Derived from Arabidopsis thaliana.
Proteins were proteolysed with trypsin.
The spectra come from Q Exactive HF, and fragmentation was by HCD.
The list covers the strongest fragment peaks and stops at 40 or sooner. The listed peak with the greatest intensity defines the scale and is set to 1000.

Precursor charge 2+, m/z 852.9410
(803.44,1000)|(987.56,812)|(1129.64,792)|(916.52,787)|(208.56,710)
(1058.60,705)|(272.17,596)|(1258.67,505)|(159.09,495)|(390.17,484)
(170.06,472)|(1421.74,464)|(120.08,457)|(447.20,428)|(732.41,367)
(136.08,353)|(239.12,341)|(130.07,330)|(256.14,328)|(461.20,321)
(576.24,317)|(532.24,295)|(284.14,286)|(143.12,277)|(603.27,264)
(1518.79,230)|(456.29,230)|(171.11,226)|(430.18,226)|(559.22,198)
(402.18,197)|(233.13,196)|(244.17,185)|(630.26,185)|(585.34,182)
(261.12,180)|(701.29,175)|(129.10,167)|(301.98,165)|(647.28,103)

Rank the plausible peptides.
WPYEAAAIAFEAIPR [secure]

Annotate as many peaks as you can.
120.08 = Imm-F; 136.08 = Imm-Y; 159.09 = Imm-W; 233.13 = int. PY-CO; 256.14 = a2; 261.12 = int. PY; 272.17 = y2; 284.14 = b2; 390.17 = int. PYE; 447.20 = b3; 456.29 = y4; 461.20 = int. PYEA; 532.24 = int. PYEAA; 576.24 = b4; 585.34 = y5; 603.27 = int. PYEAAA; 647.28 = b5; 803.44 = y7; 916.52 = y8; 987.56 = y9; 1058.60 = y10; 1129.64 = y11; 1258.67 = y12; 1421.74 = y13; 1518.79 = y14

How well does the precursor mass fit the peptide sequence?
The calculated m/z is 852.9408, so the error is +0.2 ppm.